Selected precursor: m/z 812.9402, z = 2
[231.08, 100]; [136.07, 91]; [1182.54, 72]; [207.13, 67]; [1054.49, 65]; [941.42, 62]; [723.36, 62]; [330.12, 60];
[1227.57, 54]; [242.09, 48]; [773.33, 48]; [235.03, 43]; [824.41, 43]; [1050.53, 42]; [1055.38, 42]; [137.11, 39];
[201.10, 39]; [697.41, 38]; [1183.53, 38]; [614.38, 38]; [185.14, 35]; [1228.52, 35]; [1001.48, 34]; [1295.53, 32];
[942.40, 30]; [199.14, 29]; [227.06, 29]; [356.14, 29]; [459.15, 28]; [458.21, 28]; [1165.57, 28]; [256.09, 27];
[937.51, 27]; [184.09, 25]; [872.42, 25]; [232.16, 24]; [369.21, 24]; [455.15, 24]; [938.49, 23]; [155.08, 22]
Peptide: TEVIQLEDTLAQVR(+10.01)
Conf.: 0.99
Matched intensity: 37%
Bond coverage: 7 of 13
Order taken from the database: T1-E2, E7-D8, T9-V13
Interpreted peaks:
185.14 → y1
231.08 → b2
330.12 → b3
697.41 → y6
941.42 → y8
942.40 → y8 13C
1054.49 → y9
1055.38 → y9 13C
1165.57 → y10-17
1182.54 → y10
1183.53 → y10 13C
1295.53 → y11

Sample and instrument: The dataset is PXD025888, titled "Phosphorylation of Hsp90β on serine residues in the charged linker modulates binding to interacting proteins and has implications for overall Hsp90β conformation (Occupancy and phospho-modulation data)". Sample origin: Homo sapiens. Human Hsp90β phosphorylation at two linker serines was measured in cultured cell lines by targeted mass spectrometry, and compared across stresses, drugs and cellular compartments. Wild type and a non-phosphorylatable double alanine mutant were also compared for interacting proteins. Data were collected on Orbitrap Fusion. The fragment scans are low resolution (about ±0.5 m/z).